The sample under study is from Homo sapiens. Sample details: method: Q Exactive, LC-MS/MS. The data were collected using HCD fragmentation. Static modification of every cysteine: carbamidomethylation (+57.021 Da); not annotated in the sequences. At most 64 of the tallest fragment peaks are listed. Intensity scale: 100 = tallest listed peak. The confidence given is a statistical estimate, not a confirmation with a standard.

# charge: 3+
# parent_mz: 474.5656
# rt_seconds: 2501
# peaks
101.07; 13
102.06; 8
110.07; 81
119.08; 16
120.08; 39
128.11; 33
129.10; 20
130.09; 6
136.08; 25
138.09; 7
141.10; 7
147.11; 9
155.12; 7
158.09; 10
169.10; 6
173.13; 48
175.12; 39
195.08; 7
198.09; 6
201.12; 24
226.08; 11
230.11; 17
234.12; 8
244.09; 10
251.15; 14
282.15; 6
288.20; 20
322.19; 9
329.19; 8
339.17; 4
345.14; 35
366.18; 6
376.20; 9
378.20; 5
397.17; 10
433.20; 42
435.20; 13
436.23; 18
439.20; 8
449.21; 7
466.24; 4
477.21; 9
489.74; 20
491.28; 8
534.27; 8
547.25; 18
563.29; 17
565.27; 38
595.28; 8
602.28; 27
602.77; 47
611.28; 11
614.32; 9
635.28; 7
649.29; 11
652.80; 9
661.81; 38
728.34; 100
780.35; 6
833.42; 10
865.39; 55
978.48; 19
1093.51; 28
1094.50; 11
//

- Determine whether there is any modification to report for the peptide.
  No, nothing to report.

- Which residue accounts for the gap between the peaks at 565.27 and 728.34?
  The gap is 163.07, which matches tyrosine (Y), residue mass 163.06.

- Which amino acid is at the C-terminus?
  Arginine (R).

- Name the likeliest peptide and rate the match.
  VTQDLHYENFR - 0.99

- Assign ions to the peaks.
  101.07 Imm-Q, 102.06 Imm-E, 110.07 Imm-H, 120.08 Imm-F, 136.08 Imm-Y, 158.09 y1-NH3, 173.13 a2, 175.12 y1, 201.12 b2, 230.11 int TQ, 244.09 int QD, 251.15 int LH, 322.19 y2, 339.17 b6-NH3²⁺, 345.14 int TQD, 366.18 int DLH, 433.20 y6²⁺, 436.23 y3, 489.74 y7²⁺, 547.25 y8²⁺, 565.27 y4, 602.28 y9-H2O²⁺, 602.77 y9-NH3²⁺, 611.28 y9²⁺, 652.80 y10-H2O²⁺, 661.81 y10²⁺, 728.34 y5, 865.39 y6, 978.48 y7, 1093.51 y8

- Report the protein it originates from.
  Septin-2 (SEPTIN2, Q15019), residues 290 to 300.

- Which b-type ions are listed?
  b2.